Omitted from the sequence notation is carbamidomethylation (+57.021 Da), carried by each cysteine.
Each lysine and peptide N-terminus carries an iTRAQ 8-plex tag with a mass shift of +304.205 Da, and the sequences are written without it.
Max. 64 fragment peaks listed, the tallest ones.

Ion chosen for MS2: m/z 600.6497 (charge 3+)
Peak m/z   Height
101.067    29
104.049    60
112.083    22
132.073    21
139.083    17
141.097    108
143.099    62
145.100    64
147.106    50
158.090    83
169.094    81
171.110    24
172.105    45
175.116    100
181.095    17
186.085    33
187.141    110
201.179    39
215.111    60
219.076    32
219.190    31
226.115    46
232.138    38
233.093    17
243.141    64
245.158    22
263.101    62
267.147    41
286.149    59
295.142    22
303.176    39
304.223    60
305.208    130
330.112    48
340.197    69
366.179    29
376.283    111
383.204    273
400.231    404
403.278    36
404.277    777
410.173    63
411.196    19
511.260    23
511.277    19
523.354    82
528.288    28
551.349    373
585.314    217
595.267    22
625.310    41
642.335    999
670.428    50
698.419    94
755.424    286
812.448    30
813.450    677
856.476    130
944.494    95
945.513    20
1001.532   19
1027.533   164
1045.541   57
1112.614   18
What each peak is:
158.090  y1-NH3
175.116  y1
215.111  y2-NH3
232.138  y2
286.149  y3-NH3
303.176  y3
376.283  a1
383.204  y4-NH3
400.231  y4
404.277  b1
410.173  int. FFD
511.260  y5-NH3
523.354  a2
528.288  y5
551.349  b2
585.314  y6
625.310  y12 2+
642.335  y7
670.428  a3
698.419  b3
755.424  y8
813.450  b4
856.476  y9
944.494  b5
1027.533  b6-H2O
1045.541  b6
Interpretation: VFFDMTIGGQPAGR
Assignment confidence: 0.99
Formula: C74[13C]7H126N21[15N]O22S
Calculated mass: 1798.9343 Da
Precursor mass error: -3.9 ppm
Bond coverage: 13 of 13
Residues whose order the peaks leave open: none

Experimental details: The sample material stems from Arachis hypogaea. Conditions of this sample: run type: fraction series; material: shell; extract: high-pH reversed-phase peptide fraction; itraq channels: mixed treatment conditions. Proteins were digested with trypsin. The instrument in this experiment was TripleTOF 5600.